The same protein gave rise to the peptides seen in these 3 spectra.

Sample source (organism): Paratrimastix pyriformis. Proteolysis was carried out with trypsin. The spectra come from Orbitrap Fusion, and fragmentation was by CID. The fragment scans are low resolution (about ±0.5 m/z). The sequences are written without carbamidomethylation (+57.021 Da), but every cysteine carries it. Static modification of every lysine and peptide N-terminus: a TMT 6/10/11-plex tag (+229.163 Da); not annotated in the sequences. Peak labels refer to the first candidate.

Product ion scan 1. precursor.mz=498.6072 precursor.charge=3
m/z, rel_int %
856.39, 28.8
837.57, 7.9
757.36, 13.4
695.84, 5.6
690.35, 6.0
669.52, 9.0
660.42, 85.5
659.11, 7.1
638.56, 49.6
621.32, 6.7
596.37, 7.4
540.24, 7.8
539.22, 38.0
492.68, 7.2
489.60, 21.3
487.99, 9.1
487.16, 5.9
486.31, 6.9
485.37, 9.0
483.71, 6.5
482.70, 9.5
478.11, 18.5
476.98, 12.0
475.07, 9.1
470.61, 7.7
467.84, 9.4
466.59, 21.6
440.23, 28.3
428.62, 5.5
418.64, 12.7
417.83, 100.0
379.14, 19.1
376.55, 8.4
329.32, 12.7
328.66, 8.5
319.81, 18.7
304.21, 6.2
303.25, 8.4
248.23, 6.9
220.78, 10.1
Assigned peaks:
303.25: y2
440.23: y3
220.78: y3²⁺
539.22: y4
638.56: y5
319.81: y5²⁺
417.83: y7²⁺
475.07: y8²⁺
757.36: b4
856.39: b5
428.62: b5²⁺
478.11: b6²⁺
596.37: b8²⁺
621.32: y5-NH3
660.42: b9²⁺ or b3
492.68: parent-H2O³⁺
540.24: y4 13C
Best candidate: WEDPVVVHQR (almost certain)

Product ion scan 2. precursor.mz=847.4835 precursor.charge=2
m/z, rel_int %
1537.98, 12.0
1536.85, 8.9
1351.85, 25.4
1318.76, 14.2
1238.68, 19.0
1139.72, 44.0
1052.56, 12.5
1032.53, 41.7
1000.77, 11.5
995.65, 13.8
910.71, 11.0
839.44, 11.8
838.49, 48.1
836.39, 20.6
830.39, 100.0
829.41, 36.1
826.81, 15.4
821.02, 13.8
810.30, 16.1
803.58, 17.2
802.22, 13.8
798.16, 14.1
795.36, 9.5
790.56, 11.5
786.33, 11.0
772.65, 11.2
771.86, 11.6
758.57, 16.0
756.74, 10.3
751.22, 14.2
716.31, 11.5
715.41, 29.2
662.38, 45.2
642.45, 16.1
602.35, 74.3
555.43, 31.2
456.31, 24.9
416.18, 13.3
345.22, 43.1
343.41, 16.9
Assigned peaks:
662.38: y4
995.65: y7
1052.56: y8
1139.72: y9
1238.68: y10
1351.85: y11
343.41: b1
456.31: b2
555.43: b3
642.45: b4
786.33: b6
1032.53: b8
1318.76: b11
758.57: a6
838.49: parent-H2O²⁺
Best candidate: LLVSGSMDTNAK (almost certain)

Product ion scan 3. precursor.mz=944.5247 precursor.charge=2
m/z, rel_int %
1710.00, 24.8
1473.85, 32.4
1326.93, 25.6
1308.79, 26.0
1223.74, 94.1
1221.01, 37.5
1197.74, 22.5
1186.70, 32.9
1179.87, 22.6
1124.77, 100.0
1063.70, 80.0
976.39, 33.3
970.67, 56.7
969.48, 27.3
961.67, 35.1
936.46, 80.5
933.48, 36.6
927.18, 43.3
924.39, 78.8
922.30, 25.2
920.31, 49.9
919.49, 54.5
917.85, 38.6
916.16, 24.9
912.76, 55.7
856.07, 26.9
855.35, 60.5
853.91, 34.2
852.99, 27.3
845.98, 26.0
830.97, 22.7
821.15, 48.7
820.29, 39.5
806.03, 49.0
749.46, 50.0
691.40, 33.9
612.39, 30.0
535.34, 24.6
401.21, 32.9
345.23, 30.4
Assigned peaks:
401.21: y3
912.76: y8
969.48: y9
1197.74: y11
345.23: b1
691.40: b4
820.29: b5
919.49: b6
976.39: b7
1186.70: b9
1179.87: y11-H2O
1308.79: y12-NH3
535.34: a3
936.46: parent-NH3²⁺
Best candidate: DAFQEVGPLVSDLLR (almost certain)

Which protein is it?
WD40 repeat (PAPYR_7500, A0ABQ8UCV6).

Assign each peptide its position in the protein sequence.
LLVSGSMDTNAK (122-133), WEDPVVVHQR (225-234), DAFQEVGPLVSDLLR (702-716).

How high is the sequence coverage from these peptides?
The peptides cover 37 of the 737 residues, i.e. 5%.